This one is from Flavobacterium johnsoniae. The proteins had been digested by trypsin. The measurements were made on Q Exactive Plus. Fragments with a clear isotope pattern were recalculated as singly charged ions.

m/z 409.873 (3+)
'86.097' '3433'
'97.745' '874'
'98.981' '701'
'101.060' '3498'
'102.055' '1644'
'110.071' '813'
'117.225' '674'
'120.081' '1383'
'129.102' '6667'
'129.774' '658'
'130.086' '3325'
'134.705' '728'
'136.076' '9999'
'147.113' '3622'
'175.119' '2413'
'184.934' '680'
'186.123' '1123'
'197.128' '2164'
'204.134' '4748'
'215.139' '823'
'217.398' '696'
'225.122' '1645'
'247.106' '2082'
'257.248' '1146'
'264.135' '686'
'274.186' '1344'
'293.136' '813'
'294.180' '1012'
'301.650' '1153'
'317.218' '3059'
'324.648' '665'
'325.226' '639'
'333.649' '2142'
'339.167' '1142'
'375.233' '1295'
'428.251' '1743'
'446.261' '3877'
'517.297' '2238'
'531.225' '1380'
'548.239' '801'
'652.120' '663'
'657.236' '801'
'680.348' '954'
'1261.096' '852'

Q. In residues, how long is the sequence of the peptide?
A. Its length is 11 residues.

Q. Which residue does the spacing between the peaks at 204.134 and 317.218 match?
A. The observed gap, 113.084, agrees with the residue mass of leucine or isoleucine (L/I), 113.084.

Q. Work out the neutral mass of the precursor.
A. 1226.597 Da [(m/z − 1.00728) × 3].

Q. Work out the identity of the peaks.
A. y1 +K 147.113, y2 +G 204.134, y3 +L 317.218, y4 +E 446.261, y5 +A 517.297, y6 +Y 680.348, b5 548.239, y1-18 129.102, y1-17 130.086, y2-18 186.123, y4-18 428.251, b5-17 531.225, immonium L/I 86.097, immonium E 102.055, immonium Y 136.076

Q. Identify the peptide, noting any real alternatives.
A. {"KTM(ox)GNYAELGK": 0.99}

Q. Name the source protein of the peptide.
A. Pimeloyl-ACP methyl ester carboxylesterase (SAMN05444388_10436, A0A1M5M5C2), residues 281 to 291; the same sequence is also encoded elsewhere (other genes: 1).

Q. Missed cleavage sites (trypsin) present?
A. The chain stayed uncut after K1, which makes 1.

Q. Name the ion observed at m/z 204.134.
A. m/z 204.134 is assigned as y2, that is, the last 2 residues (GK), charge 1+.